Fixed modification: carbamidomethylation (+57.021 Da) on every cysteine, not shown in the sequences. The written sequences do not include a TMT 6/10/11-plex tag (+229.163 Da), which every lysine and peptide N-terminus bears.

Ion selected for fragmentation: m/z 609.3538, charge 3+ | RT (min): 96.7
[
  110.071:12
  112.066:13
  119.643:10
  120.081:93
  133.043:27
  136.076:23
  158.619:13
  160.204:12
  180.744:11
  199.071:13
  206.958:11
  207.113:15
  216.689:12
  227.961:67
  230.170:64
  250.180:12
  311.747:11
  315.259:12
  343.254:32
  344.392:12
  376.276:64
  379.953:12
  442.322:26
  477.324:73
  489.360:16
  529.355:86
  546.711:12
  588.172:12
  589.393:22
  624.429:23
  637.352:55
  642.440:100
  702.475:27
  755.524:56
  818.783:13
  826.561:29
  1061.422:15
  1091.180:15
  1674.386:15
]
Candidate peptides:
1) IVSIIAESFCTK	99%
Mods: only the fixed ones; Formula: C77[13C]8H142N16[15N]2O23S; Theoretical neutral mass: 1825.0425 Da; Precursor error: -1.6 ppm; Explained intensity: 65%; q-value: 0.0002; Protein match: FI07923p (Karybeta3, Q9VN44); Precursor neutral mass: 1825.040 Da; Order not shown by the fragments: E7-F9
Ions assigned: 376.276 y1+ | 477.324 y2+ | 637.352 y3+ | 343.254 b1+ | 442.322 b2+ | 529.355 b3+ | 642.440 b4+ | 755.524 b5+ | 826.561 b6+ | 624.429 b4-H2O+ | 315.259 a1+ | 120.081 Imm-F | 133.043 Imm-C(cam) | 230.170 cleaved tag

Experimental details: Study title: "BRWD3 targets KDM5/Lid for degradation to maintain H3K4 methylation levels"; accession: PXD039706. The sample was prepared from Drosophila melanogaster. Sample details: material: embryos; time: 18-24 h after egg laying; extract: anti-HA immunoprecipitation; mixed conditions: BRWD3-HA IP and Oregon-R control IP, 3 replicates each. The digest was prepared with trypsin. Instrument used: Orbitrap Fusion. Fragmentation used: HCD.